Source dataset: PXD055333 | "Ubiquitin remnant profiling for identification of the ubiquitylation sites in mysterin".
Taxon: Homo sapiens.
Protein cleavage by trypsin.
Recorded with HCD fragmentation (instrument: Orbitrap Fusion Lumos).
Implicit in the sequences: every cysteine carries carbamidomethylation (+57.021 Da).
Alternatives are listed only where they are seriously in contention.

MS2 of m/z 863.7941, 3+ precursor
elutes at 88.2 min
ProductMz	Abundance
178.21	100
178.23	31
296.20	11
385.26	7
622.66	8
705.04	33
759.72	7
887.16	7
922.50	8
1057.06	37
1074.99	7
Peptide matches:
#1 LSLYPGDTIK[GG]ASMLDITRDPLR [uncertain, 60%]
Peak identities: 385.26 = y3; 922.50 = y15++; 1057.06 = y18++; 296.20 = b3-H2O